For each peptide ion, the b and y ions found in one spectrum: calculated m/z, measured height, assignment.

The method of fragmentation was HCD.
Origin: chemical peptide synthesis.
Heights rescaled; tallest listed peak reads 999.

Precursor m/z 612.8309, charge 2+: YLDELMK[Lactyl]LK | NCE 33
948.507	999 y_7
591.353	291 y_4
460.313	265 y_3
704.438	217 y_5
1061.591	204 y_8
833.480	189 y_6
277.155	174 b_2
392.182	107 b_3
260.197	97 y_2
147.113	73 y_1
521.224	17 b_4

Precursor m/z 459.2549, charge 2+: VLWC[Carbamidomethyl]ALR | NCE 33
705.350	999 y_5
519.271	476 y_4
818.434	212 y_6
175.119	152 y_1
359.240	121 y_3
213.160	114 b_2
353.179	39 y_5^2+
288.203	39 y_2
559.270	12 b_4
409.721	9 y_6^2+

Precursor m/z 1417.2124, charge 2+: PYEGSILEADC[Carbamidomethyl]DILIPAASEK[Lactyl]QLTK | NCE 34
1144.621	999 y_10
390.166	167 b_3
261.123	150 b_2
689.419	136 y_5
647.304	134 b_6
534.219	125 b_5
1257.705	122 y_11
447.187	103 b_4
976.531	99 y_8
905.494	88 y_7
489.303	76 y_4
361.245	68 y_3
760.388	60 b_7
889.430	53 b_8
960.467	49 b_9
1370.789	45 y_12
248.160	44 y_2
1075.494	40 b_10

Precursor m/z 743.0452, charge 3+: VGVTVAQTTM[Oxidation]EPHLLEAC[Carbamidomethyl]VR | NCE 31
357.213	999 b_4
175.119	989 y_1
157.097	743 b_2
256.166	555 b_3
456.282	200 b_5
886.427	187 y_15^2+
786.879	116 y_13^2+
797.419	106 b_15^2+
274.187	93 y_2
527.319	65 b_6
850.908	49 y_14^2+
1004.508	48 b_10
685.831	18 y_11^2+
1572.751	16 y_13
1367.662	14 b_13
756.425	8 b_8
655.377	7 b_7
1223.620	5 y_10

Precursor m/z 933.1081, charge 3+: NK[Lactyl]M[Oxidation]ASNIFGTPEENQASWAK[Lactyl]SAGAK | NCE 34
977.505	999 y_9
1048.542	813 y_10
433.241	773 y_5
847.398	649 b_7
315.166	603 b_2
704.394	601 y_7
633.357	482 y_6
734.314	468 b_6
823.394	435 y_15^2+
890.473	410 y_8
533.239	341 b_4
275.171	335 y_3
1290.644	303 y_12
462.202	294 b_3
147.113	291 y_1
346.208	275 y_4
1176.601	271 y_11
1645.782	262 y_15
1419.686	169 y_13
1152.535	148 b_10
620.271	147 b_5
218.150	126 y_2

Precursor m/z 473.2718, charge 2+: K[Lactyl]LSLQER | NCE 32
745.420	999 y_6
545.304	681 y_4
175.119	426 y_1
432.220	297 y_3
401.239	158 b_3
304.162	136 y_2
514.324	42 b_4
314.207	26 b_2
632.336	23 y_5
642.382	18 b_5
386.216	11 b_6^2+
771.425	1 b_6

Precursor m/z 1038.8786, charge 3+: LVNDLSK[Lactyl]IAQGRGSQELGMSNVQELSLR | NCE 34
175.119	999 y_1
1026.583	916 b_9
642.346	344 b_6
842.462	263 b_7
955.546	191 b_8
513.795	165 b_9^2+
288.203	134 y_2
555.314	125 b_5
442.230	105 b_4
327.203	97 b_3

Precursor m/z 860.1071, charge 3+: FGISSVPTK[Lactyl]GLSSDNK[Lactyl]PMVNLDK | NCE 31
816.428	999 y_7
489.267	254 y_4
147.113	221 y_1
262.140	182 y_2
405.213	149 b_4
588.335	134 y_5
719.376	125 y_6
375.224	117 y_3
408.718	112 y_7^2+
994.504	98 y_17^2+
205.097	95 b_2
989.530	93 b_9
318.181	58 b_3
1245.614	53 y_10
591.314	50 b_6
508.776	46 y_8^2+
1016.544	44 y_8
360.191	38 y_6^2+
1419.678	35 y_12
1589.784	32 y_14
492.245	31 b_5
895.454	29 y_15^2+
623.311	27 y_10^2+
495.269	26 b_9^2+
1130.587	24 y_9
1332.646	20 y_11
523.779	18 b_10^2+
945.977	16 y_16^2+
881.947	16 b_16^2+
995.993	16 b_18^2+
789.414	14 b_8
1990.979	10 b_18
1448.727	9 b_14
710.343	9 y_12^2+
245.137	9 y_4^2+
795.396	9 y_14^2+
1046.552	8 b_10
1044.038	7 y_18^2+
1859.938	4 b_17
667.354	4 b_13^2+

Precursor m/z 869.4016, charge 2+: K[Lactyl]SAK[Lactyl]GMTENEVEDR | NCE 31
1179.495	999 y_10
991.433	599 y_8
175.119	584 y_1
288.155	520 b_2
359.193	440 b_3
1450.648	391 y_12
1122.473	262 y_9
518.257	240 y_4
290.146	204 y_2
419.188	201 y_3
1379.611	193 y_11
890.385	185 y_7
660.311	155 b_11^2+
559.309	110 b_4
647.299	100 y_5
761.342	75 y_6
747.371	67 b_6
848.418	62 b_7
616.330	49 b_5
1220.546	34 b_10
590.251	28 y_10^2+
690.309	18 y_11^2+
1537.680	18 y_13

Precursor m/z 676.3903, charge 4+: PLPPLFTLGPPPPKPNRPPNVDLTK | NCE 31
211.144	999 b_2
147.113	784 y_1
738.420	640 y_13^2+
786.946	529 y_14^2+
831.472	514 y_23^3+
835.473	473 y_15^2+
608.676	290 y_17^3+
883.999	288 y_16^2+
912.510	284 y_17^2+
589.669	179 y_16^3+
625.846	163 y_11^2+
832.482	154 b_16^2+
766.450	126 b_7
361.245	124 y_3
524.967	119 y_14^3+
248.160	100 y_2
308.197	94 b_3
969.052	90 y_18^2+
518.334	70 b_5
557.318	64 y_15^3+
665.402	55 b_6
959.059	54 b_18^2+
1019.576	48 y_19^2+
883.488	34 y_8
786.436	32 y_7
799.121	31 y_22^3+
405.250	29 b_4
680.053	28 y_19^3+
689.894	26 y_12^2+
766.770	26 y_21^3+
417.567	12 y_11^3+
1033.608	11 b_10